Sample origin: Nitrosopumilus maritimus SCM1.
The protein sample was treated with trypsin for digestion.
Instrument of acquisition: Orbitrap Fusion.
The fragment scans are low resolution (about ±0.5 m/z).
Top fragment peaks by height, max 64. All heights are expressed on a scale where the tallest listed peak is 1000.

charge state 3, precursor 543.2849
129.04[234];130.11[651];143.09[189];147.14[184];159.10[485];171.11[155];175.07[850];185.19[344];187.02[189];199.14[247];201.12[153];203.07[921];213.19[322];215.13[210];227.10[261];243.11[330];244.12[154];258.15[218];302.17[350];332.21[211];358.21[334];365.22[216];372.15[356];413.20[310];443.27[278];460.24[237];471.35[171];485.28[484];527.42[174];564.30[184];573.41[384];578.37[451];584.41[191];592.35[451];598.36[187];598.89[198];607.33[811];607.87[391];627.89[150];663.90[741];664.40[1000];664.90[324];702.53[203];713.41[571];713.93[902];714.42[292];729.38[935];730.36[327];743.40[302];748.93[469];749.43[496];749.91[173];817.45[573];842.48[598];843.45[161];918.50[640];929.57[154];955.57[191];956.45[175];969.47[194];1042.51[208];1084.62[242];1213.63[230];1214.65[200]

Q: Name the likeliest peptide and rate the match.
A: MAVLEELIHSTQEK
How sure: 99%
Competing matches: none in contention

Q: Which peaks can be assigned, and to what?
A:
m/z 129.04: y1-H2O
m/z 147.14: y1
m/z 175.07: a2
m/z 203.07: b2
m/z 258.15: y2-H2O
m/z 302.17: b3
m/z 365.22: y6²⁺
m/z 443.27: y11³⁺
m/z 592.35: y5
m/z 598.36: y10-H2O²⁺
m/z 607.33: y10²⁺
m/z 663.90: y11²⁺
m/z 713.41: y12²⁺
m/z 729.38: y6
m/z 730.36: y6 13C
m/z 748.93: y13²⁺
m/z 842.48: y7
m/z 843.45: y7 13C
m/z 955.57: y8
m/z 1084.62: y9
m/z 1213.63: y10
m/z 1214.65: y10 13C

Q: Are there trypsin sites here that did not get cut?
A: Missed cleavages: none.

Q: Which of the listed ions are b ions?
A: b2 and b3.

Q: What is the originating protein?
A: Uncharacterized protein (Nmar_1367, A9A2M4), residues 191 to 204.